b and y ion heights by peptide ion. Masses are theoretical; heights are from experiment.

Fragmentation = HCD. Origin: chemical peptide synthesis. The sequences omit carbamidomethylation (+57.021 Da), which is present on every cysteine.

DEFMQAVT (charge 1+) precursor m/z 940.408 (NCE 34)
```text
120.066	2 [y1]
219.134	2 [y2]
245.077	96 [b2]
392.145	100 [b3]
418.230	2 [y4]
523.186	15 [b4]
651.244	5 [b5]
722.281	16 [b6]
821.350	1 [b7]
```

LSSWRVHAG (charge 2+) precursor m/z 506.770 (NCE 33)
```text
147.076	19 [y2]
201.123	18 [b2]
284.135	24 [y3]
315.672	1 [b5++]
363.196	28 [y6++]
383.204	7 [y4]
406.712	10 [y7++]
433.735	17 [b7++]
450.228	24 [y8++]
469.254	5 [b8++]
474.235	1 [b4]
539.305	16 [y5]
630.336	25 [b5]
725.384	44 [y6]
729.404	13 [b6]
812.416	68 [y7]
866.463	11 [b7]
899.448	100 [y8]
```

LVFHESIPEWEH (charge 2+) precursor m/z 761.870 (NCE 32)
```text
156.077	97 [y1]
213.160	19 [b2]
360.228	2 [b3]
449.209	5 [y7++]
471.199	19 [y3]
497.287	16 [b4]
582.259	34 [y9++]
600.241	4 [y4]
626.330	24 [b5]
655.794	24 [y10++]
697.294	100 [y5]
705.328	5 [y11++]
713.362	24 [b6]
810.378	9 [y6]
826.446	29 [b7]
897.410	21 [y7]
923.499	2 [b8]
1026.453	29 [y8]
1052.541	10 [b9]
1163.512	13 [y9]
1238.620	5 [b10]
1310.580	5 [y10]
1367.663	7 [b11]
```

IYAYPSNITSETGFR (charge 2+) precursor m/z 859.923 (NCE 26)
```text
175.119	1 [y1]
277.155	31 [b2]
322.187	1 [y2]
348.192	63 [b3]
379.209	2 [y3]
480.257	2 [y4]
511.255	6 [b4]
604.799	34 [y11++]
608.308	1 [b5]
609.299	1 [y5]
686.331	21 [y12++]
695.340	1 [b6]
696.331	4 [y6]
721.849	1 [y13++]
797.379	13 [y7]
803.381	2 [y14++]
809.383	1 [b7]
910.463	4 [y8]
922.467	1 [b8]
1024.506	3 [y9]
1111.538	6 [y10]
1208.591	100 [y11]
1239.589	1 [b11]
1371.654	9 [y12]
1442.691	12 [y13]
1605.754	1 [y14]
```

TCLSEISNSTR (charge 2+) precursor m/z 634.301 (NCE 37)
```text
175.119	12 [y1]
262.086	58 [b2]
276.167	4 [y2]
363.199	4 [y3]
375.170	6 [b3]
462.202	2 [b4]
477.242	6 [y4]
564.274	34 [y5]
677.358	37 [y6]
806.400	26 [y7]
893.432	100 [y8]
1006.516	72 [y9]
1166.547	2 [y10]
```

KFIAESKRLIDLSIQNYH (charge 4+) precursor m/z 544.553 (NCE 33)
```text
156.077	100 [y1]
276.171	14 [b2]
281.124	5 [y4++]
319.140	41 [y2]
337.666	14 [y5++]
381.182	2 [y6++]
389.255	13 [b3]
396.248	1 [b10+++]
433.183	40 [y3]
434.591	17 [b11+++]
460.292	9 [b4]
472.285	3 [b12+++]
480.785	2 [b8++]
501.296	8 [b13+++]
537.327	5 [b9++]
538.991	1 [b14+++]
561.242	58 [y4]
589.334	9 [b5]
593.869	11 [b10++]
651.382	53 [b11++]
674.326	33 [y5]
707.924	29 [b12++]
751.440	63 [b13++]
761.358	18 [y6]
807.983	4 [b14++]
874.442	2 [y7]
893.976	3 [y15++]
```

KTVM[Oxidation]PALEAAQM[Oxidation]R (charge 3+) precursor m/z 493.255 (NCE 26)
```text
175.119	7 [y1]
225.610	5 [y3++]
238.631	22 [b4++]
261.129	12 [y4++]
287.157	32 [b5++]
296.647	16 [y5++]
322.154	17 [y2]
322.675	55 [b6++]
329.218	5 [b3]
361.169	3 [y6++]
379.217	11 [b7++]
417.711	4 [y7++]
443.739	16 [b8++]
450.213	54 [y3]
476.254	96 [b4]
479.257	9 [b9++]
501.755	8 [y9++]
521.250	74 [y4]
573.307	2 [b5]
575.273	3 [y10++]
592.287	100 [y5]
644.344	71 [b6]
721.330	74 [y6]
757.428	50 [b7]
834.414	42 [y7]
886.470	37 [b8]
957.507	13 [b9]
```

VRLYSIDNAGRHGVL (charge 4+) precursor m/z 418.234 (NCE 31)
```text
132.102	41 [y1]
256.177	53 [b2]
355.209	9 [y7++]
369.261	56 [b3]
412.230	24 [y8++]
425.251	9 [y4]
469.744	100 [y9++]
526.286	19 [y10++]
532.324	49 [b4]
569.802	35 [y11++]
619.356	82 [b5]
638.373	42 [y6]
709.410	38 [y7]
823.453	14 [y8]
938.480	29 [y9]
```

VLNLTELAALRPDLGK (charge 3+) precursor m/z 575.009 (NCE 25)
```text
147.113	1 [y1]
204.134	1 [y2]
213.160	22 [b2]
317.218	4 [y3]
327.203	12 [b3]
435.264	1 [y8++]
440.287	3 [b4]
470.782	1 [y9++]
527.324	3 [y10++]
529.298	2 [y5]
541.334	1 [b5]
591.846	9 [y11++]
642.370	36 [y12++]
685.399	1 [y6]
698.912	19 [y13++]
703.904	1 [b13++]
755.933	100 [y14++]
798.483	1 [y7]
812.475	15 [y15++]
869.520	2 [y8]
940.557	3 [y9]
1053.641	1 [y10]
1182.684	1 [y11]
1283.732	1 [y12]
```

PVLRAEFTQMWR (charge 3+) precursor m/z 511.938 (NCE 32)
```text
175.119	14 [y1]
197.128	9 [b2]
233.660	2 [b4++]
246.623	1 [y3++]
269.179	1 [b5++]
310.652	1 [y4++]
333.700	12 [b6++]
361.198	12 [y2]
407.235	6 [b7++]
457.758	3 [b8++]
466.314	1 [b4]
492.239	28 [y3]
521.788	2 [b9++]
537.351	1 [b5]
587.308	1 [b10++]
612.801	6 [y9++]
620.297	26 [y4]
666.393	21 [b6]
669.343	100 [y10++]
718.877	100 [y11++]
721.345	16 [y5]
813.462	12 [b7]
868.413	5 [y6]
914.509	4 [b8]
997.456	2 [y7]
1042.568	2 [b9]
1068.493	4 [y8]
1173.609	1 [b10]
```